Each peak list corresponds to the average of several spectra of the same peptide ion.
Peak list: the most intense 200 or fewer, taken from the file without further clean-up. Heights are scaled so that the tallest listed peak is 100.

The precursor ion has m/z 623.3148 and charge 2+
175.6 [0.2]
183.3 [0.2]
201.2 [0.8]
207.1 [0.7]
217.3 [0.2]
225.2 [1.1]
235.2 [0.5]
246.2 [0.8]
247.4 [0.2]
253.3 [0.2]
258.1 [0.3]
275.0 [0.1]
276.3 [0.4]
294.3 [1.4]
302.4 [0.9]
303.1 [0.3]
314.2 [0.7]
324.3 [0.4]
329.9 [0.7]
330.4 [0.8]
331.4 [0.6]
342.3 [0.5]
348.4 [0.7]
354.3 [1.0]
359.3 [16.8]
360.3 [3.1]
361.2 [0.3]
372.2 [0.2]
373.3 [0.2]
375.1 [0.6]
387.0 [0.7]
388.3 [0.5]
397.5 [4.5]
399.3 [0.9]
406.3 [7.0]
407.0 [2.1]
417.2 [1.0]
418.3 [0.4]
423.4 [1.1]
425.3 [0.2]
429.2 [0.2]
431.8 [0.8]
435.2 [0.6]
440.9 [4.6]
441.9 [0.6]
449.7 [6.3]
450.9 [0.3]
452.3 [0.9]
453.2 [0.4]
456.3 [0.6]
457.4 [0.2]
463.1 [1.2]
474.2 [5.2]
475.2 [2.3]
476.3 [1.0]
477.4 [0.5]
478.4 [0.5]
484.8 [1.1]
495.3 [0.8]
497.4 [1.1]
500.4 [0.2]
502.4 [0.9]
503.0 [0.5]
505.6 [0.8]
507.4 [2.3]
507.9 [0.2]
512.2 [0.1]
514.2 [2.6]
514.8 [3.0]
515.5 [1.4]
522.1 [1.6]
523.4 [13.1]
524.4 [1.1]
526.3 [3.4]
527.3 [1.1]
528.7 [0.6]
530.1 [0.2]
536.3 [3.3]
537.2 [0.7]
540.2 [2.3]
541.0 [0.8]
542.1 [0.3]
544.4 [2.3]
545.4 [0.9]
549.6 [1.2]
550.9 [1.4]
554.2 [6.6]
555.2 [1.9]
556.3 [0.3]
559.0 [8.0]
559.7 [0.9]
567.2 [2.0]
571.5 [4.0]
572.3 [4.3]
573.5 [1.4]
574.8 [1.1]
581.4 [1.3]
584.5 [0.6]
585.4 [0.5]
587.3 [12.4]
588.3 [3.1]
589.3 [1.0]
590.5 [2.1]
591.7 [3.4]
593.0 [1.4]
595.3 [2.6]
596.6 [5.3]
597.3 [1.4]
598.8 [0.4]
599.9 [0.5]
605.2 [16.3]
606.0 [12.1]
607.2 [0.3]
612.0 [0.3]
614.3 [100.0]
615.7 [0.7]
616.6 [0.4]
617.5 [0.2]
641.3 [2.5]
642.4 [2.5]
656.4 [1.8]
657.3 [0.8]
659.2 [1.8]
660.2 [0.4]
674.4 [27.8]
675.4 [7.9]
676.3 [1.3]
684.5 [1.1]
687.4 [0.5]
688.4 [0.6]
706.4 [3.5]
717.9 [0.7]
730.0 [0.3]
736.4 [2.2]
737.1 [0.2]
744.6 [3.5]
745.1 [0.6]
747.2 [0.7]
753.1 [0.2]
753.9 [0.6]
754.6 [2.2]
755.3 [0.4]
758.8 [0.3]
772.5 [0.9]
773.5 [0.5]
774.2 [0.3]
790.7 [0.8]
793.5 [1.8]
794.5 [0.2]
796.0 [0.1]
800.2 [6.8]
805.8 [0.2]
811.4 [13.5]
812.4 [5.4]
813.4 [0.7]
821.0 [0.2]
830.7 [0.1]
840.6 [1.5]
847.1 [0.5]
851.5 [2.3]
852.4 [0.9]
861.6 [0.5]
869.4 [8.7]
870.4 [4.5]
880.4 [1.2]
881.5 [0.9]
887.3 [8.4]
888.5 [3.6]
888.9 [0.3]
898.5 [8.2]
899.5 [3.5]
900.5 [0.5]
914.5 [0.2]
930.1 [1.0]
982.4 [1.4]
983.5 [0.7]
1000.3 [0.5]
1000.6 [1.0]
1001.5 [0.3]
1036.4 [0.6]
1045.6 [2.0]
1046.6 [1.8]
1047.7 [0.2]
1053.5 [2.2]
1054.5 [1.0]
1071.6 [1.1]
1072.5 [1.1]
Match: EAFSHSLDLAR 99%
Mods: none
Elemental formula: C54H84N16O18
Bonds covered: 8 of 10
Marked peaks: 359.3 = y3, 474.2 = y4, 587.3 = y5, 674.4 = y6, 811.4 = y7, 406.3 = y7(2+), 898.5 = y8, 449.7 = y8(2+), 1045.6 = y9, 523.4 = y9(2+), 559.0 = y10(2+), 572.3 = b5, 887.3 = b8, 554.2 = b5-H2O, 641.3 = b6-H2O, 869.4 = b8-H2O, 1053.5 = b10-H2O, 614.3 = p-H2O(2+), 360.3 = y3 iso1, 555.2 = b5-H2O iso1, 588.3 = y5 iso1, 675.4 = y6 iso1, 812.4 = y7 iso1, 870.4 = b8-H2O iso1, 899.5 = y8 iso1, 1054.5 = b10-H2O iso1

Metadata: The analysed material came from Escherichia coli. Method used for fragmentation: CID. Expect fragment mass errors of up to 0.5 m/z.